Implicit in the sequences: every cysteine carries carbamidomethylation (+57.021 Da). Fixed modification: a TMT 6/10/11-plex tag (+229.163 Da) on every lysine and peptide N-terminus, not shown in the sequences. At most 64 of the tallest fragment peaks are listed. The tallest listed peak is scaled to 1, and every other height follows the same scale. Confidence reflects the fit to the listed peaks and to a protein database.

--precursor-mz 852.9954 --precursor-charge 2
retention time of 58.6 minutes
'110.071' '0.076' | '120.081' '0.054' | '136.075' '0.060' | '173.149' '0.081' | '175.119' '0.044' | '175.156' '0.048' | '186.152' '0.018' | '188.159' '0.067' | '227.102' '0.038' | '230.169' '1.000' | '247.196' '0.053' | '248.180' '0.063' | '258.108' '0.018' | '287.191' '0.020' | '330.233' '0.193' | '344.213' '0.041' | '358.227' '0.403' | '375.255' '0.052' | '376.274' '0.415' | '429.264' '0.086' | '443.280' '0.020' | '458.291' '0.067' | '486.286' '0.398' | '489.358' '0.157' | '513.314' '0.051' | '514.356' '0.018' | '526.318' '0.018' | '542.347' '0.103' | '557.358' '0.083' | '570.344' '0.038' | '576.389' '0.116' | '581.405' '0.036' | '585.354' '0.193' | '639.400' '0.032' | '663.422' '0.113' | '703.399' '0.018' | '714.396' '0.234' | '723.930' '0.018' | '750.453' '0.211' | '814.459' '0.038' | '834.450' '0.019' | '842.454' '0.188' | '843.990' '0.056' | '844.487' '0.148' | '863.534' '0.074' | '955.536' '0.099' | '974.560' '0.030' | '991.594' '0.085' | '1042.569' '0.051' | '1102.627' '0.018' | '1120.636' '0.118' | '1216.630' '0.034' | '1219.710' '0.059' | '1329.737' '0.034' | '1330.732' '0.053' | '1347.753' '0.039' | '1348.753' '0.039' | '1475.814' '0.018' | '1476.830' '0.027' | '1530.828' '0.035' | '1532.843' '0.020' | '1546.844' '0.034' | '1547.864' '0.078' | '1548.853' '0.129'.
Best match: QQVEQLSSSLK - 99%
Formula: C68[13C]8H131N17[15N]2O24; Theoretical neutral mass: 1703.9823 Da; Error: -3.6 ppm; Cleavages seen: 10 of 10; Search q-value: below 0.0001; Measured neutral mass: 1703.976 Da
Peaks accounted for: [(376.27, "y1"), (489.36, "y2"), (576.39, "y3"), (663.42, "y4"), (750.45, "y5"), (863.53, "y6"), (991.59, "y7"), (1120.64, "y8"), (1219.71, "y9"), (1347.75, "y10"), (358.23, "b1"), (486.29, "b2"), (585.35, "b3"), (714.40, "b4"), (842.45, "b5"), (955.54, "b6"), (1042.57, "b7"), (1216.63, "b9"), (974.56, "y7-NH3"), (1102.63, "y8-H2O"), (1330.73, "y10-NH3"), (330.23, "a1"), (458.29, "a2"), (557.36, "a3"), (814.46, "a5"), (843.99, "p-H2O++"), (844.49, "p-NH3++"), (258.11, "internal-EQ"), (230.17, "whole tag"), (1348.75, "y10 isotope")]

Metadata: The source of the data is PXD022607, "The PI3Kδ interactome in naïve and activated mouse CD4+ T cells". Taxonomy: Mus musculus. Sample conditions: material: CD4+ T cell blasts; extract: streptavidin affinity purification; mixed: p110δ-AviTag vs control pull-down, unstimulated vs TCR-stimulated. Digestion: trypsin. Measured on Q Exactive Plus (HCD).